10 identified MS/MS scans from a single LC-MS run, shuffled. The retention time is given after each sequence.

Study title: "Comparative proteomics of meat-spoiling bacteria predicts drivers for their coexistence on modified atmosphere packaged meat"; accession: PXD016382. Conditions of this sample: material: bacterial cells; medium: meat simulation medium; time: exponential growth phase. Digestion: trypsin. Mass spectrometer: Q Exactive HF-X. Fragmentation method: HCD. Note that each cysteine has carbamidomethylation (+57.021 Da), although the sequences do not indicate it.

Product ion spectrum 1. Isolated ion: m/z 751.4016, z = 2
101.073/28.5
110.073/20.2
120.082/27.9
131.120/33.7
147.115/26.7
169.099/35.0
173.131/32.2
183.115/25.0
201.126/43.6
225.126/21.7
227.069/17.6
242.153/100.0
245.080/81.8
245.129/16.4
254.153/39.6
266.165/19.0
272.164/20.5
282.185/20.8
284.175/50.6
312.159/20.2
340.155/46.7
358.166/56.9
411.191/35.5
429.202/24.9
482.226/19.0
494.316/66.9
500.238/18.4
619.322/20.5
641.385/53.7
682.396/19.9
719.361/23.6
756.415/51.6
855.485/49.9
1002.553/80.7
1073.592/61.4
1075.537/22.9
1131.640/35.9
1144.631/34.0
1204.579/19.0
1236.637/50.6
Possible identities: {"EDLAAFVDFPLHK": "99%"}
Identified fragments: 110.07 is immonium H, 120.08 is immonium F, 147.12 is y1, 227.07 is b2-H2O, 245.08 is b2, 266.17 is y2-H2O, 284.18 is y2, 340.16 is b3-H2O, 358.17 is b3, 411.19 is b4-H2O, 429.20 is b4, 482.23 is b5-H2O, 494.32 is y4, 500.24 is b5, 641.39 is y5, 756.42 is y6, 855.49 is y7, 1002.55 is y8, 1073.59 is y9, 1144.63 is y10
RT (min): 57.1

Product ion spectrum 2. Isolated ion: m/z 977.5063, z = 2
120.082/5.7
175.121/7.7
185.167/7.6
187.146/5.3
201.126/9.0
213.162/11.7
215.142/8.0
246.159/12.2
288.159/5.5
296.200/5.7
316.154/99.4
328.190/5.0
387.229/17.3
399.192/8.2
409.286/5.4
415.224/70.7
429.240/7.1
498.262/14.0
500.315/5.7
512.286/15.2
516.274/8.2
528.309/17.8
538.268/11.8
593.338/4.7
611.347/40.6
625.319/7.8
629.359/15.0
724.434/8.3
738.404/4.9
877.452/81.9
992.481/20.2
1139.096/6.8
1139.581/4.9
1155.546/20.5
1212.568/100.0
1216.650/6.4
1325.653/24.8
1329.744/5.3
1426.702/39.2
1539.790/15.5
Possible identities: {"SDLVITIGYDPIEYEAR": "99%"}
Identified fragments: 175.12 is y1, 185.17 is int(LV-CO), 187.15 is int(IT-CO), 213.16 is int(LV), 215.14 is int(IT), 246.16 is y2, 288.16 is a3, 316.15 is b3, 328.19 is int(DLV), 387.23 is a4, 415.22 is b4, 500.32 is a5, 528.31 is b5, 538.27 is y4, 611.35 is b6-H2O, 629.36 is b6, 724.43 is b7-H2O, 877.45 is y7, 992.48 is y8, 1155.55 is y9, 1212.57 is y10, 1325.65 is y11, 1426.70 is y12, 1539.79 is y13
RT (min): 58.6

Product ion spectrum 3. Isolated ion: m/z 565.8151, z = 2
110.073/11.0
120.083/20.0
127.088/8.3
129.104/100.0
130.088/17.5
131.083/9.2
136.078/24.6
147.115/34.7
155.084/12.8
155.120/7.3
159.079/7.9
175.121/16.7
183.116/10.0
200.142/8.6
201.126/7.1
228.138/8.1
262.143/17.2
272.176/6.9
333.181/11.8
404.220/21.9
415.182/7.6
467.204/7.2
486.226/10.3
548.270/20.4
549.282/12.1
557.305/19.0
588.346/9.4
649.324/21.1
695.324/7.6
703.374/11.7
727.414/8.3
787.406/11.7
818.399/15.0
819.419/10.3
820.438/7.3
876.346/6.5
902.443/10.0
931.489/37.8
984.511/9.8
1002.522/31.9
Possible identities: {"KALDDAIAADK": "99%"}
Identified fragments: 129.10 is y1-H2O, 130.09 is y1-NH3, 147.12 is y1, 183.12 is b2-NH3, 200.14 is b2, 262.14 is y2, 333.18 is y3, 404.22 is y4, 557.31 is prec-NH3^2+, 588.35 is y6, 703.37 is y7, 727.41 is b7, 818.40 is y8, 931.49 is y9, 984.51 is b10, 1002.52 is y10
RT (min): 31.4

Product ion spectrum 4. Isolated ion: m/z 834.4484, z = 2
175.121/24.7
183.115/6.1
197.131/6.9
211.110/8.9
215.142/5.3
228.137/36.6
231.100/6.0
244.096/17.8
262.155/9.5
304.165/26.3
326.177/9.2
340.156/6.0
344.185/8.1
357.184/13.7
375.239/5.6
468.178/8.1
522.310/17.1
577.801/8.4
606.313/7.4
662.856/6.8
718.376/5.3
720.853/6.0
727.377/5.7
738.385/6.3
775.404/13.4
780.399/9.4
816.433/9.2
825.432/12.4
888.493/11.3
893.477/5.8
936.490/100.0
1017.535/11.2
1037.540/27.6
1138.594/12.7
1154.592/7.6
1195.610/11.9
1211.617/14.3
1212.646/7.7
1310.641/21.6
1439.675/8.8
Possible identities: {"LTEIGHEIGLVSDER": "99%"}
Identified fragments: 175.12 is y1, 197.13 is b2-H2O, 215.14 is b2, 304.17 is y2, 326.18 is b3-H2O, 344.19 is b3, 577.80 is y10^2+, 606.31 is y11^2+, 662.86 is y12^2+, 718.38 is y6, 727.38 is y13^2+, 738.39 is b14-H2O^2+, 775.40 is y7, 780.40 is b7, 825.43 is prec-H2O^2+, 888.49 is y8, 893.48 is b8, 1017.54 is y9, 1154.59 is y10, 1211.62 is y11
RT (min): 45.5

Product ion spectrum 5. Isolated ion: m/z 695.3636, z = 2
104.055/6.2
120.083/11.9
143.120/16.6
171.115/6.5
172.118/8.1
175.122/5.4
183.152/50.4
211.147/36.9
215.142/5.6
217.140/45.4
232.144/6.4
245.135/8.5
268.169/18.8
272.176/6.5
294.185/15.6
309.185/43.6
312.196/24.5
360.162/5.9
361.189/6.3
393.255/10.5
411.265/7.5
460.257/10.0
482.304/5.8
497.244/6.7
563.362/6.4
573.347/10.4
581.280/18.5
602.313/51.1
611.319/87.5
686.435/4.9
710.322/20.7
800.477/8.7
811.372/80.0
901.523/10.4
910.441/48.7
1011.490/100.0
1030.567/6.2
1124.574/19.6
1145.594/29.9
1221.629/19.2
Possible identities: {"MIDETNLIVEGR": "99%"}
Identified fragments: 104.06 is immonium M, 175.12 is y1, 217.14 is a2, 232.14 is y2, 245.14 is b2, 360.16 is b3, 361.19 is y3, 460.26 is y4, 573.35 is y5, 686.44 is y6, 800.48 is y7, 901.52 is y8, 1030.57 is y9, 1145.59 is y10
RT (min): 47.1

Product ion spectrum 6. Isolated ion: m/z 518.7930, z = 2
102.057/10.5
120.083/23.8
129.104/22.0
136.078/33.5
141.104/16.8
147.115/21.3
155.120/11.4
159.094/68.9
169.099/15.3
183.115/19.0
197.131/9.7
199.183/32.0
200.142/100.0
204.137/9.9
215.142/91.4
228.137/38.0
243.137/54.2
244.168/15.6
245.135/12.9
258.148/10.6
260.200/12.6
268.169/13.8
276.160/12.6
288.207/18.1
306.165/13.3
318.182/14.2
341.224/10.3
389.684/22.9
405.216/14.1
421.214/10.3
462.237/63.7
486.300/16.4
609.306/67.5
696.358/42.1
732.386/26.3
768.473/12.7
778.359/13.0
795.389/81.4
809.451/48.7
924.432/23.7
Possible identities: {"NLIGSYIEK": "99%"}
Identified fragments: 102.06 is immonium E, 129.10 is y1-H2O, 136.08 is immonium Y, 147.12 is y1, 200.14 is a2, 228.14 is b2, 258.15 is y2-H2O, 276.16 is y2, 341.22 is b3, 421.21 is int(IGSY), 696.36 is y6, 809.45 is y7
Looks chimeric with: IEWFGSNGK/2 at m/z 519.26, with 204.14 is y2, 243.14 is b2, 318.18 is y3, 405.22 is y4, 462.24 is y5, 609.31 is y6, 795.39 is y7, 924.43 is y8
RT (min): 45.4

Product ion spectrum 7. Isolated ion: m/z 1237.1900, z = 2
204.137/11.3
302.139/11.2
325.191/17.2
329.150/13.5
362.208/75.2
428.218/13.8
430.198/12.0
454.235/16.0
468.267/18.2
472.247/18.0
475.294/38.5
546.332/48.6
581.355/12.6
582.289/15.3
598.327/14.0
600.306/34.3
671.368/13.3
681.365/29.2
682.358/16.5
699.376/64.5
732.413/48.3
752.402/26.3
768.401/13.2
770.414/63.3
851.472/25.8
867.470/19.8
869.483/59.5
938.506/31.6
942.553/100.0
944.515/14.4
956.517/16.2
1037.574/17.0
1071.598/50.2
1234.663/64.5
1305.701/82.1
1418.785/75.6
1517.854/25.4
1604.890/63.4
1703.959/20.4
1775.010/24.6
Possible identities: {"GLTAEQVAVSVIAYEPIWAIGTGK": "99%"}
Identified fragments: 204.14 is y2, 302.14 is int(TAE), 325.19 is b4-H2O, 329.15 is int(AEQ), 362.21 is y4, 428.22 is int(AEQV), 430.20 is int(TAEQ), 454.24 is b5-H2O, 468.27 is int(PIWA), 472.25 is b5, 475.29 is y5, 546.33 is y6, 581.36 is int(PIWAI), 600.31 is b6, 681.37 is b7-H2O, 699.38 is b7, 732.41 is y7, 752.40 is b8-H2O, 770.41 is b8, 851.47 is b9-H2O, 869.48 is b9, 938.51 is b10-H2O, 942.55 is y9, 956.52 is b10, 1037.57 is b11-H2O, 1071.60 is y10, 1234.66 is y11, 1305.70 is y12, 1418.79 is y13, 1517.85 is y14, 1604.89 is y15, 1703.96 is y16, 1775.01 is y17
RT (min): 69.2

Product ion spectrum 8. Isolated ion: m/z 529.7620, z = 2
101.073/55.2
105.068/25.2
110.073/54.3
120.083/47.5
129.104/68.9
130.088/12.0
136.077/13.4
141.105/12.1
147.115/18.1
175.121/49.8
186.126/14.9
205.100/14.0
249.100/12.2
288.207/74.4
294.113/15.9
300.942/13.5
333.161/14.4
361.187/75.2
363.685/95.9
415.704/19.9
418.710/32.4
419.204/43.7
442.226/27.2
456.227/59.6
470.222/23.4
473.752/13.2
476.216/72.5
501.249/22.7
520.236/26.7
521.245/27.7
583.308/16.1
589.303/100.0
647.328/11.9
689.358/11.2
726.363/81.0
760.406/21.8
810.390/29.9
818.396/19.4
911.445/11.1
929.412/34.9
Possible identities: {"FGQHIDGER": "99%"}
Identified fragments: 101.07 is immonium Q, 110.07 is immonium H, 120.08 is immonium F, 175.12 is y1, 205.10 is b2, 333.16 is b3, 361.19 is y3, 363.69 is y6^2+, 418.71 is y7-H2O^2+, 419.20 is y7-NH3^2+, 442.23 is a4, 456.23 is y8^2+, 470.22 is b4, 476.22 is y4, 521.25 is prec-NH3^2+, 583.31 is b5, 589.30 is y5, 726.36 is y6, 911.45 is y8
RT (min): 26.4

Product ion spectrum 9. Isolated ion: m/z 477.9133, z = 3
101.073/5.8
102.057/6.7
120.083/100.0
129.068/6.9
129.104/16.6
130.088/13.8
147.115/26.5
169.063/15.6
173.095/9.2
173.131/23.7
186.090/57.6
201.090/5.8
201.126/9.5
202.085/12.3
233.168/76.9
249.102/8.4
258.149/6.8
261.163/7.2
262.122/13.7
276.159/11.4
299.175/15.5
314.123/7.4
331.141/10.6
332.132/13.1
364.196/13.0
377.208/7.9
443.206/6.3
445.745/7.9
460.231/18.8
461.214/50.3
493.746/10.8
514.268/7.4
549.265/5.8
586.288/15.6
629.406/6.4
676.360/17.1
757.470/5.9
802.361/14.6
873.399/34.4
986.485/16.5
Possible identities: {"FIGQIACQHTEK": "99%"}
Identified fragments: 101.07 is immonium Q, 102.06 is immonium E, 120.08 is immonium F, 129.10 is y1-H2O, 130.09 is y1-NH3, 147.12 is y1, 186.09 is int(GQ), 233.17 is a2, 258.15 is y2-H2O, 261.16 is b2, 276.16 is y2, 299.18 is int(IGQ), 377.21 is y3, 493.75 is y8^2+, 514.27 is y4, 549.27 is y9-NH3^2+, 586.29 is y10^2+, 802.36 is y6, 873.40 is y7, 986.49 is y8
RT (min): 33.9

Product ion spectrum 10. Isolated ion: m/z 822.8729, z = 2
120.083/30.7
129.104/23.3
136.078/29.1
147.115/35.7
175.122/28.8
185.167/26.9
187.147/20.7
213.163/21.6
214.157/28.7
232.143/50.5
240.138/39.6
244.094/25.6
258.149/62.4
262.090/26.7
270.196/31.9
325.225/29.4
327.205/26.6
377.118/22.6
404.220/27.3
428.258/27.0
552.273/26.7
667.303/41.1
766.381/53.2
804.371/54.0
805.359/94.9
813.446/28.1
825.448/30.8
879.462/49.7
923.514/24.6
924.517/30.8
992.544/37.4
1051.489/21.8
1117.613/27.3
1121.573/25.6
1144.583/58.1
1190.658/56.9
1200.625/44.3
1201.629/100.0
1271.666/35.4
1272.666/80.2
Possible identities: {"M(+15.99)NDM(+15.99)ELIVDEFEK": "99%"}
Identified fragments: 120.08 is immonium F, 129.10 is y1-H2O, 147.12 is y1, 258.15 is y2-H2O, 262.09 is b2, 377.12 is b3, 552.27 is y4, 667.30 is y5, 879.46 is y7, 992.54 is y8
RT (min): 52.1